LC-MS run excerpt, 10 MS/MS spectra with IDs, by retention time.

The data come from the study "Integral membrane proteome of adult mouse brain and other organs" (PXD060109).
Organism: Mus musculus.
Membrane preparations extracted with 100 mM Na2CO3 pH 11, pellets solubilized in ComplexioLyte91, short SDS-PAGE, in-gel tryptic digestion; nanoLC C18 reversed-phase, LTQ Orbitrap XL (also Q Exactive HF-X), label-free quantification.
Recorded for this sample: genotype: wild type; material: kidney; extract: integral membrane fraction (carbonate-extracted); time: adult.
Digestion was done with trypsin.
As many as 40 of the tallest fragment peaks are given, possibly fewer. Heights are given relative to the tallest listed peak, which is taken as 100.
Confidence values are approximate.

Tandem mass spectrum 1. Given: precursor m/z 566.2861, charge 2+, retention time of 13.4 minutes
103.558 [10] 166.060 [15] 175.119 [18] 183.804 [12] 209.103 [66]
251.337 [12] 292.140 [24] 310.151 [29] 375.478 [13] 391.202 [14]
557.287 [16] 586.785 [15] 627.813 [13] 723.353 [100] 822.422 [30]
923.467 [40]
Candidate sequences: {"AHTVPAHQDR": 0.90}
Precursor error: -0.4 ppm
Share of listed intensity explained: 76%
Assignments: 175.119 y_1, 723.353 y_6, 822.422 y_7, 923.467 y_8, 209.103 b_2, 310.151 b_3, 292.140 b_3-H2O, 557.287 precursor-H2O(2+)

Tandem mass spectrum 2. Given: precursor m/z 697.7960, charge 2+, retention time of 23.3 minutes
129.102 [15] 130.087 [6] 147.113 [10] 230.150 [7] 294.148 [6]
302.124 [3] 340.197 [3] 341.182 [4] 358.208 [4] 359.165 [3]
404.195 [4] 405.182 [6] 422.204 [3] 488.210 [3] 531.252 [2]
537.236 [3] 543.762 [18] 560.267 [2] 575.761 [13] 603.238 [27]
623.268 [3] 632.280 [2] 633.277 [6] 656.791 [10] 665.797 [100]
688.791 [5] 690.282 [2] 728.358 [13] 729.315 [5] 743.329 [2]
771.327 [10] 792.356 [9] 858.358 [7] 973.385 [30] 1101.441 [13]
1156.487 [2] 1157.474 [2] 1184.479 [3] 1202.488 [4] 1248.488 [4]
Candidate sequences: {"(ac)-SDSRDPASDQM(ox)K": 0.99}
Precursor error: -0.4 ppm
Share of listed intensity explained: 89%
Assignments: 147.113 y_1, 294.148 y_2, 422.204 y_3, 537.236 y_4, 792.356 y_7, 575.761 y_10(2+), 633.277 y_11(2+), 488.210 b_4, 603.238 b_5, 771.327 b_7, 858.358 b_8, 973.385 b_9, 1101.441 b_10, 1248.488 b_11, 129.102 y_1-H2O, 130.087 y_1-NH3, 230.150 y_2-CH4SO, 358.208 y_3-CH4SO, 404.195 y_3-H2O, 405.182 y_3-NH3, 560.267 y_5-CH4SO, 728.358 y_7-CH4SO, 543.762 y_10-CH4SO(2+), 1184.479 b_11-CH4SO, 743.329 a_7, 665.797 precursor-CH4SO(2+), 688.791 precursor-H2O(2+), 359.165 int. DSR

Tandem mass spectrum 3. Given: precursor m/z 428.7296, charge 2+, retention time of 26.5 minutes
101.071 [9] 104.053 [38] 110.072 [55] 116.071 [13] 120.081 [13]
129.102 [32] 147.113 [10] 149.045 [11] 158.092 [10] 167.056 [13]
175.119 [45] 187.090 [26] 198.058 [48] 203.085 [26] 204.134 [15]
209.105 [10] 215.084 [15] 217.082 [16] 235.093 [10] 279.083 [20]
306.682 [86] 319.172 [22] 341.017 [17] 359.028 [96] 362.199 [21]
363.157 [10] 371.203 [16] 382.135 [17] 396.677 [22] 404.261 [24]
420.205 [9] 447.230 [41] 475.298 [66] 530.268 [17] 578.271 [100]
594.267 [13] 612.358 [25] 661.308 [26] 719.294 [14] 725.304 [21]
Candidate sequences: {"ANQLPEGK": 0.90}
Precursor error: -0.4 ppm
Share of listed intensity explained: 7%
Assignments: 147.113 y_1, 204.134 y_2, 129.102 y_1-H2O, 158.092 a_2, 101.071 Imm-Q
Likely interfering peptide: MM(ox)MQSGR (2+), giving 175.119 y_1, 279.083 b_2, 319.172 y_3, 447.230 y_4, 578.271 y_5, 725.304 y_6

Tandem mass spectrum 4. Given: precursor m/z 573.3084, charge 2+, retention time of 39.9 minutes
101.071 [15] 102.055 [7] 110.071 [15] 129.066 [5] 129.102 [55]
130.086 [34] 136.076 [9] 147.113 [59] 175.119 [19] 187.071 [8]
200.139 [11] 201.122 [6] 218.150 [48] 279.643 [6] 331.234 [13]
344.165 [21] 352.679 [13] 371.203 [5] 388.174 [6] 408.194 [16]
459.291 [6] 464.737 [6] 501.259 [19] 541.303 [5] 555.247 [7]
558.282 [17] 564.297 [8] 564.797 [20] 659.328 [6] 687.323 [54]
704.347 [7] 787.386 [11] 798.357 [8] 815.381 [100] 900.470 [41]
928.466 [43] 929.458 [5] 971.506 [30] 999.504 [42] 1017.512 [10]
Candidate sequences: {"RAC(cam)LGEQLAK": 0.99}
Precursor error: -0.0 ppm
Share of listed intensity explained: 88%
Assignments: 147.113 y_1, 218.150 y_2, 331.234 y_3, 459.291 y_4, 388.174 b_3, 501.259 b_4, 558.282 b_5, 279.643 b_5(2+), 687.323 b_6, 344.165 b_6(2+), 815.381 b_7, 408.194 b_7(2+), 928.466 b_8, 464.737 b_8(2+), 999.504 b_9, 129.102 y_1-H2O, 130.086 y_1-NH3, 200.139 y_2-H2O, 201.122 y_2-NH3, 798.357 b_7-NH3, 659.328 a_6, 787.386 a_7, 900.470 a_8, 971.506 a_9, 564.297 precursor-H2O(2+), 564.797 precursor-NH3(2+), 187.071 int. GE, 101.071 Imm-Q, 102.055 Imm-E

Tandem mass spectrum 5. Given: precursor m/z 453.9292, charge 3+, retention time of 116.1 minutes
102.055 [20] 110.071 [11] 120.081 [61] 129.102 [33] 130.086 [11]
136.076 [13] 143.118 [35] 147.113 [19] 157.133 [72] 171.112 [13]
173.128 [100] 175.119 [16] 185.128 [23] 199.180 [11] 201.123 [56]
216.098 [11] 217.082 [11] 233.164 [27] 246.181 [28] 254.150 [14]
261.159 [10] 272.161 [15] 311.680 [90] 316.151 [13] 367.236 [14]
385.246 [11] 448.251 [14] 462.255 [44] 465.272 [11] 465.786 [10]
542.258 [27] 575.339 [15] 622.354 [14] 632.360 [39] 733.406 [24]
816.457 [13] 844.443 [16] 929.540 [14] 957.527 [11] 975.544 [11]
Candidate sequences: {"ALSLLETGLSEVK": 0.99}
Precursor error: +0.1 ppm
Share of listed intensity explained: 44%
Assignments: 147.113 y_1, 246.181 y_2, 462.255 y_4, 575.339 y_5, 632.360 y_6, 733.406 y_7, 185.128 b_2, 272.161 b_3, 385.246 b_4, 129.102 y_1-H2O, 130.086 y_1-NH3, 844.443 y_8-H2O, 957.527 y_9-H2O, 254.150 b_3-H2O, 367.236 b_4-H2O, 157.133 a_2, 448.251 precursor-NH3(3+), 316.151 int. SEV, 102.055 Imm-E

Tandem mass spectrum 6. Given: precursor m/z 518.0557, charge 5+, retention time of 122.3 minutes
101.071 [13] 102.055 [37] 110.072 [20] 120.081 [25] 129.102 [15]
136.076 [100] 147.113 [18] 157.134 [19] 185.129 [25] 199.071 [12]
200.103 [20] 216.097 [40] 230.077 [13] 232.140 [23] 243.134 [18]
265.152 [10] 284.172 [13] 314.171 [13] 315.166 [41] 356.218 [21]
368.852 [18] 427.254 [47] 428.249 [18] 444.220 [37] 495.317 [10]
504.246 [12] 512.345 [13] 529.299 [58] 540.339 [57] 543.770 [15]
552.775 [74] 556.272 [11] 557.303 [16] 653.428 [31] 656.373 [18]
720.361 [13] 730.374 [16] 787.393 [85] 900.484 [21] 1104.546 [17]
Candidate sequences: {"TNVLYELAQYASEPSEQEHLHK": 0.90}
Precursor error: +0.9 ppm
Share of listed intensity explained: 45%
Assignments: 147.113 y_1, 284.172 y_2, 504.246 y_8(2+), 1104.546 y_9, 552.775 y_9(2+), 368.852 y_9(3+), 216.097 b_2, 315.166 b_3, 428.249 b_4, 720.361 b_6, 129.102 y_1-H2O, 543.770 y_9-H2O(2+), 199.071 b_2-NH3, 314.171 int. ELA, 101.071 Imm-Q, 102.055 Imm-E, 110.072 Imm-H, 136.076 Imm-Y
Likely interfering peptide: IALELLIGSNPEVGK (3+), giving 185.129 b_2, 427.254 b_4, 529.299 y_5, 540.339 b_5, 730.374 y_7, 787.393 y_8

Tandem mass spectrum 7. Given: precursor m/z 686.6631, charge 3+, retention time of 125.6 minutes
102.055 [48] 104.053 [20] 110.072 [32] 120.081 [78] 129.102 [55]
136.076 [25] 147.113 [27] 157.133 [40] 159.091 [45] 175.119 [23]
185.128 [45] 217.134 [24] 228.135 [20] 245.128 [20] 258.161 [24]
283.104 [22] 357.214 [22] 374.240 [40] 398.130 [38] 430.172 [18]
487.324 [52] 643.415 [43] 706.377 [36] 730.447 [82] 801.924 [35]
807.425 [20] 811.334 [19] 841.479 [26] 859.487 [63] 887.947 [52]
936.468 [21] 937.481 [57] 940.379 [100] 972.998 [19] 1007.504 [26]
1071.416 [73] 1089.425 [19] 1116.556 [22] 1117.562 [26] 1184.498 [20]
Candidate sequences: {"FTEM(ox)EAVNIAETPSDLFK": 0.90}
Precursor error: +0.6 ppm
Share of listed intensity explained: 22%
Assignments: 147.113 y_1, 706.377 y_6, 807.425 y_7, 936.468 y_8, 1007.504 y_9, 129.102 y_1-H2O, 102.055 Imm-E, 104.053 Imm-M, 120.081 Imm-F

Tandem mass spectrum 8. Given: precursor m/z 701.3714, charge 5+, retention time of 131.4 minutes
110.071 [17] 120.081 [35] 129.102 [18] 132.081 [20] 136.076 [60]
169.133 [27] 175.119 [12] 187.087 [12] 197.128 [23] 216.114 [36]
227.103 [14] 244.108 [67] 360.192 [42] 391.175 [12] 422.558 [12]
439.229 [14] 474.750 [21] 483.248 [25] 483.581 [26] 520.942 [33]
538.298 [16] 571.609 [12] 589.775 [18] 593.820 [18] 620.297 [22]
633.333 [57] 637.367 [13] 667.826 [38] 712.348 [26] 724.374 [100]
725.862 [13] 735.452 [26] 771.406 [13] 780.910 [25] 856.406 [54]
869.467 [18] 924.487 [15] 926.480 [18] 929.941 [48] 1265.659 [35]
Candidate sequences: {"M(ox)LVQDKTEVLNYTTIPVYLPEITIGAHQGSR": 0.90}
Precursor error: +0.8 ppm
Share of listed intensity explained: 31%
Assignments: 175.119 y_1, 712.348 y_7, 926.480 y_9, 1265.659 y_12, 633.333 y_12(2+), 422.558 y_12(3+), 771.406 y_14(2+), 869.467 y_16(2+), 360.192 b_3, 725.862 b_12(2+), 197.128 b_2-CH4SO, 110.071 Imm-H, 136.076 Imm-Y

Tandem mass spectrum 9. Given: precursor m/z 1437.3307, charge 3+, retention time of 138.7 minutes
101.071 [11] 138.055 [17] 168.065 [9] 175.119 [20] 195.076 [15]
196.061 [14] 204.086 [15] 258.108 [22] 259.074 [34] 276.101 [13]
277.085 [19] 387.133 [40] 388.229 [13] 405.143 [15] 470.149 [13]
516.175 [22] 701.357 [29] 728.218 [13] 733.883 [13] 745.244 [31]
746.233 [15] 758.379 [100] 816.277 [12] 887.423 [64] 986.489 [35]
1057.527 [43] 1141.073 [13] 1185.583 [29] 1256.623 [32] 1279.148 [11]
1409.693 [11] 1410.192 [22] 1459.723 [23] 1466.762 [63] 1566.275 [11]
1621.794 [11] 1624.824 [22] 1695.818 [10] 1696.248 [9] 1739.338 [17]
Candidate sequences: {"EM(ox)QENDASMQNVVFDYLHATAFQGTPLAQAVEGPSENVR": 0.90}
Precursor error: +0.2 ppm
Share of listed intensity explained: 78%
Assignments: 175.119 y_1, 388.229 y_3, 701.357 y_6, 758.379 y_7, 887.423 y_8, 986.489 y_9, 1057.527 y_10, 1185.583 y_11, 1256.623 y_12, 1466.762 y_14, 733.883 y_14(2+), 1624.824 y_16, 1409.693 y_26(2+), 277.085 b_2, 405.143 b_3, 259.074 b_2-H2O, 387.133 b_3-H2O, 516.175 b_4-H2O, 745.244 b_6-H2O, 746.233 b_6-NH3, 816.277 b_7-H2O, 258.108 int. QE, 276.101 int. M(ox)Q, 101.071 Imm-Q, 1410.192 y_26(2+) iso1

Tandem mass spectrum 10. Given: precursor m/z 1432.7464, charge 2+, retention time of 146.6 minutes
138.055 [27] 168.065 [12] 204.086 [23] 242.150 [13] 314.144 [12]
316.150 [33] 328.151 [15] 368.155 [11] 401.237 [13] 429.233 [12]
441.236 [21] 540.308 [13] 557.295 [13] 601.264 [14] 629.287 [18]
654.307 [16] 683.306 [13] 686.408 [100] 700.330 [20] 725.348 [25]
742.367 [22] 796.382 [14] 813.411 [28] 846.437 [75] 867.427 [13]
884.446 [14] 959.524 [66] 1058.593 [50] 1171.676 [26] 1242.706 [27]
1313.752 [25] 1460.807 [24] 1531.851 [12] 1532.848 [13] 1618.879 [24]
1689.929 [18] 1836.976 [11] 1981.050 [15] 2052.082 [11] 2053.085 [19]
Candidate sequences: {"LSDLQNAAAGSFASAFAALVLC(cam)PTELVK": 0.99}
Precursor error: -0.3 ppm
Share of listed intensity explained: 84%
Assignments: 686.408 y_6, 846.437 y_7, 959.524 y_8, 1058.593 y_9, 1171.676 y_10, 1242.706 y_11, 1313.752 y_12, 1460.807 y_13, 1531.851 y_14, 1618.879 y_15, 1689.929 y_16, 1836.976 y_17, 1981.050 y_19, 2052.082 y_20, 316.150 b_3, 429.233 b_4, 557.295 b_5, 742.367 b_7, 813.411 b_8, 884.446 b_9, 654.307 b_6-NH3, 725.348 b_7-NH3, 796.382 b_8-NH3, 867.427 b_9-NH3, 401.237 a_4, 242.150 int. LQ, 314.144 int. QNA, 328.151 int. PTE, 441.236 int. PTEL, 1532.848 y_14 iso1, 2053.085 y_20 iso1